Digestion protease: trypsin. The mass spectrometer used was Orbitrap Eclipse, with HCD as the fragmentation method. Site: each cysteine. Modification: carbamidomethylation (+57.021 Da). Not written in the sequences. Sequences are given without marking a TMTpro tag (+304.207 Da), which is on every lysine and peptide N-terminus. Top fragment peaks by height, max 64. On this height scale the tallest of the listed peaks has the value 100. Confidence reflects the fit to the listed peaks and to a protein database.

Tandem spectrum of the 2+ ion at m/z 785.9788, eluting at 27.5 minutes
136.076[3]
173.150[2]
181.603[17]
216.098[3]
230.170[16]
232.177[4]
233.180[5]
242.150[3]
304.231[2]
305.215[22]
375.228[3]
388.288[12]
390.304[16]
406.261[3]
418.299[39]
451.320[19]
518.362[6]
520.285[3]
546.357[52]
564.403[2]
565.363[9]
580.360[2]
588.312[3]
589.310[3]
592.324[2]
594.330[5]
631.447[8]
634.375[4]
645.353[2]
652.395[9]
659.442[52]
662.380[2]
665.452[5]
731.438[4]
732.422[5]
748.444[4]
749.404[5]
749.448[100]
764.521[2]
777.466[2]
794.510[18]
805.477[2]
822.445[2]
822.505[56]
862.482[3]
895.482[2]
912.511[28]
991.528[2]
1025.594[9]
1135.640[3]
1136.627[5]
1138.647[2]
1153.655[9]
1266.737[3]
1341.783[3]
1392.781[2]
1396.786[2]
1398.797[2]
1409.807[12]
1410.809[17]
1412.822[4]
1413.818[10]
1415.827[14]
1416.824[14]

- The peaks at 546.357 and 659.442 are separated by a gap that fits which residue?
  It works out to 113.085, which fits leucine or isoleucine (L/I) (residue mass 113.084).

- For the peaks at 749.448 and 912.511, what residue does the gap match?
  Gap: 163.063 | Match: tyrosine (Y) | Residue mass: 163.063

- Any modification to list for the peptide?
  No reportable modification.

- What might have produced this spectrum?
  #1 LQLYPSNK, 0.99

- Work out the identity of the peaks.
  y(4) at 749.45 | b(4) at 822.51 | b(3) at 659.44 | b(2) at 546.36 | b(1) at 418.30 | y(5) at 912.51 | whole tag at 305.22 | y(1) at 451.32 | a(4) at 794.51 | a(1) at 390.30 | y(6) at 1025.59 | y(2) at 565.36 | y(3) at 652.40 | y(7) at 1153.66 | a(3) at 631.45 | a(2) at 518.36 | y(7)-NH3 at 1136.63 | y(4)-NH3 at 732.42 | y(4)-H2O at 731.44 | imm Y at 136.08 | y(7)-H2O at 1135.64 | internal QL at 242.15 | y(4)++ at 375.23 | b(4)-NH3 at 805.48 | precursor-NH3++ at 777.47 | y(5)-NH3 at 895.48

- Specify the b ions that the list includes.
  b1, b2, b3 and b4.

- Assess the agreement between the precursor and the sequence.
  The mass error is +3.5 ppm, as the calculated m/z is 785.9761.

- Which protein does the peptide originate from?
  Peptidyl-prolyl cis-trans isomerase FKBP4 (Fkbp4, P30416), residues 380 to 387.